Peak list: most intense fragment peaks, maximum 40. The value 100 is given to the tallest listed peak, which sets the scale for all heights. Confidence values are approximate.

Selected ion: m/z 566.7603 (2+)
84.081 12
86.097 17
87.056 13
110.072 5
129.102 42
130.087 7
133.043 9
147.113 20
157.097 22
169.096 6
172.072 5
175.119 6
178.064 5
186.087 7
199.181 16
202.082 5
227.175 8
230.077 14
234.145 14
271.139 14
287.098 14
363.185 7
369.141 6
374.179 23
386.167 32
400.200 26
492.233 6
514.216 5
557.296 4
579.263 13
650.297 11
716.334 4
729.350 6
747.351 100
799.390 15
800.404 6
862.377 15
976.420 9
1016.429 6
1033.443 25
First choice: VGNDPASEESK 99%
Monoisotopic mass: 1131.5044 Da
Neutral mass: 1131.506 Da
Residues the ladder does not order: none
Annotation: 147.11: y1, 234.15: y2, 363.19: y3, 492.23: y4, 579.26: y5, 650.30: y6, 747.35: y7, 374.18: y7^2, 862.38: y8, 976.42: y9, 1033.44: y10, 157.10: b2, 271.14: b3, 386.17: b4, 130.09: y1-17, 369.14: b4-17, 129.10: a2, 169.10: internal PA, 172.07: internal GN, 202.08: internal ND-28, 230.08: internal ND, 287.10: internal GND, 514.22: internal PASEE, 84.08: imm. K-17, 87.06: imm. N

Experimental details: Protease for the digest: trypsin.